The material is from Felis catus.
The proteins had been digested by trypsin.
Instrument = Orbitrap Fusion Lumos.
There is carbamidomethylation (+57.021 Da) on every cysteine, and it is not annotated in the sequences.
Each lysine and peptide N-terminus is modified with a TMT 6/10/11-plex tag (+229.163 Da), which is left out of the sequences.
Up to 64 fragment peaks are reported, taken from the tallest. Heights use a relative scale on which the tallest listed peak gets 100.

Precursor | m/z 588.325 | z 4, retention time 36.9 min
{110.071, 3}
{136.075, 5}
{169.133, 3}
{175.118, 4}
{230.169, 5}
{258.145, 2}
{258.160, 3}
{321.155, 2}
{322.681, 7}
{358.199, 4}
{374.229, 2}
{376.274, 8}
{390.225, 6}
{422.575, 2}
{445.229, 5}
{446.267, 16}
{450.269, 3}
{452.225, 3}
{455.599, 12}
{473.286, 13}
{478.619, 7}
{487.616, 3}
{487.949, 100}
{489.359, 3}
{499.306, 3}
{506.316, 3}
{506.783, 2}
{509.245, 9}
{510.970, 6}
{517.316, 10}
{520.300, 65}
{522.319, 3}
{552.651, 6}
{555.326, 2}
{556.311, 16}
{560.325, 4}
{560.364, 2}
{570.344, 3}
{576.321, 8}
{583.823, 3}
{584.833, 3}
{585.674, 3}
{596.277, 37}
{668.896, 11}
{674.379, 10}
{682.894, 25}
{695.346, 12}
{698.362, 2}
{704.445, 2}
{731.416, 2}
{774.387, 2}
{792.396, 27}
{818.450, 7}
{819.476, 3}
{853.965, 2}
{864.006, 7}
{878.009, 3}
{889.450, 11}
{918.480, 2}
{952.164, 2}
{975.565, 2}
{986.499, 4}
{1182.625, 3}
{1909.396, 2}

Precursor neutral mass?
The value is 2349.271 Da, the product of (m/z − 1.00728) and 4.

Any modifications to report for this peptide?
None to report.

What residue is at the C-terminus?
Residue: arginine (R).

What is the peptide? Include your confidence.
REEAPSLRPVPPPVSGGGYR, 0.99

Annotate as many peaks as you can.
487.949: b11³⁺, 520.300: b12³⁺, 596.277: y6, 792.396: y8, 682.894: b10²⁺, 695.346: y7, 455.599: b10³⁺, 889.450: y9, 674.379: b10-NH3²⁺, 509.245: y5, 576.321: b8-NH3²⁺, 322.681: b3²⁺, 818.450: y16²⁺, 552.651: b13³⁺, 390.225: b8³⁺, 230.169: intact tag, 445.229: y9²⁺, 136.075: imm(Y), 175.118: y1, 986.499: y10, 358.199: b4²⁺, 452.225: y4, 584.833: b8²⁺, 1182.625: y12, 585.674: b14³⁺, 258.160: b2²⁺, 583.823: precursor-H2O⁴⁺, 878.009: b14²⁺, 918.480: y18²⁺, 422.575: b9³⁺, 506.783: b7²⁺, 731.416: b11²⁺, 774.387: y8-H2O, 698.362: b4-NH3, 321.155: y2-NH3, 853.965: y17²⁺

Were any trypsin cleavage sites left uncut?
1: after R1.

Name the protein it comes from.
Fibrinogen beta chain (FGB, A0ABI7Z0Z5), residues 93 to 112.

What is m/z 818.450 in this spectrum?
m/z 818.450 is y16²⁺: the last 16 residues (PSLRPVPPPVSGGGYR), charge 2+.